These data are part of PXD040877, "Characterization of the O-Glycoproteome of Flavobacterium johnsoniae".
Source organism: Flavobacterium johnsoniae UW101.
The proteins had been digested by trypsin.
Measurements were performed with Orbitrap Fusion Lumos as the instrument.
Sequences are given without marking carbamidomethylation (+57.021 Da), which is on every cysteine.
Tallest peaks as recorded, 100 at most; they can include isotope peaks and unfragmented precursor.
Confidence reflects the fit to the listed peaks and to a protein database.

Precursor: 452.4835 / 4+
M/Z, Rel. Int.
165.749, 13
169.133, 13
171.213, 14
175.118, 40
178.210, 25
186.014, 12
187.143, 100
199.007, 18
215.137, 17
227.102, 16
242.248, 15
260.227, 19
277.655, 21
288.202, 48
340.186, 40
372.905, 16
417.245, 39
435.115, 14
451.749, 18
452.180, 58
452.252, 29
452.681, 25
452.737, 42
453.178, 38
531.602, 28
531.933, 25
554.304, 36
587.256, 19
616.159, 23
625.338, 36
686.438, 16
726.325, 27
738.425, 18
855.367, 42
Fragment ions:
* 175.118 = y1
* 417.245 = y3
* 554.304 = y4
* 277.655 = y4++
* 625.338 = y5
* 738.425 = y6
* 531.602 = y13+++
* 215.137 = b2
* 187.143 = a2
* 531.933 = y13+++ iso1
Call: TLGNRPDWELAHIER 0.90
PTMs: none
Formula: C79H123N25O24
Calculated mass: 1805.9173 Da
Precursor error: -6.8 ppm
Backbone bonds with an ion: 6 of 14
Precursor neutral mass: 1805.905 Da